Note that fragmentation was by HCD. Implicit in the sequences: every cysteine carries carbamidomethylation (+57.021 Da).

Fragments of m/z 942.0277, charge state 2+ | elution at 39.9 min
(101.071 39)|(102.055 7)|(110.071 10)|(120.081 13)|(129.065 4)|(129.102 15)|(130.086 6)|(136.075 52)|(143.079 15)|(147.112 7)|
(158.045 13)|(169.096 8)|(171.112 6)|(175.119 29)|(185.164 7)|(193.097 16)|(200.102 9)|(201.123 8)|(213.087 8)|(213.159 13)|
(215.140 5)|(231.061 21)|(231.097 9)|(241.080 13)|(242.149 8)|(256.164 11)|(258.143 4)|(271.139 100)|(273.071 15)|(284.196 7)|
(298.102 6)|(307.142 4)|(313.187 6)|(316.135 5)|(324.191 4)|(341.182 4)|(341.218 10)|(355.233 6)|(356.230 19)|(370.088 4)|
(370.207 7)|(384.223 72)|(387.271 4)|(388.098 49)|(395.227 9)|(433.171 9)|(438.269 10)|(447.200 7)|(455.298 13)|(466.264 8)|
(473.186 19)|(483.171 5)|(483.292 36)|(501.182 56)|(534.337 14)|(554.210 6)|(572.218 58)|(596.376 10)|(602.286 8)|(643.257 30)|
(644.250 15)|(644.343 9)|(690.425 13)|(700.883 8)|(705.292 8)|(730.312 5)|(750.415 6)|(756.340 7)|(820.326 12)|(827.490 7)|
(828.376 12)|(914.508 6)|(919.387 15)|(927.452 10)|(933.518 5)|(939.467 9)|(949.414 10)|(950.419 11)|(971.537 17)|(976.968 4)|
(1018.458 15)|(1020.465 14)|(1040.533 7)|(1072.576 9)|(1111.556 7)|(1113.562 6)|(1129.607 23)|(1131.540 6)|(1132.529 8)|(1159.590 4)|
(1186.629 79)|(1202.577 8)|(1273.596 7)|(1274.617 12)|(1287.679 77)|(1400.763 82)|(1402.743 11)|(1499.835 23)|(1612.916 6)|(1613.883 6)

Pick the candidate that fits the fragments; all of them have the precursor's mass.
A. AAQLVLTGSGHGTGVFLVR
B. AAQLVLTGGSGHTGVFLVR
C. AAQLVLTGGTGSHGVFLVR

Selected: C, AAQLVLTGGTGSHGVFLVR. Tally of matched b and y ions: 18 for A, 19 for B and 22 for C.

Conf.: 99%
Peak assignments: 175.119 -> y1 | 387.271 -> y3 | 534.337 -> y4 | 690.425 -> y6 | 827.490 -> y7 | 914.508 -> y8 | 971.537 -> y9 | 1072.576 -> y10 | 1129.607 -> y11 | 1186.629 -> y12 | 1287.679 -> y13 | 644.343 -> y13^2+ | 1400.763 -> y14 | 700.883 -> y14^2+ | 1499.835 -> y15 | 750.415 -> y15^2+ | 1612.916 -> y16 | 143.079 -> b2 | 271.139 -> b3 | 384.223 -> b4 | 483.292 -> b5 | 596.376 -> b6 | 466.264 -> b5-17 | 356.230 -> a4 | 455.298 -> a5 | 933.518 -> parent-17^2+ | 185.164 -> internal-LV-28 | 200.102 -> internal-AQ | 213.159 -> internal-LV | 215.140 -> internal-LT | 242.149 -> internal-QL | 313.187 -> internal-AQL | 341.218 -> internal-QLV | 101.071 -> imm(Q) | 110.071 -> imm(H) | 120.081 -> imm(F)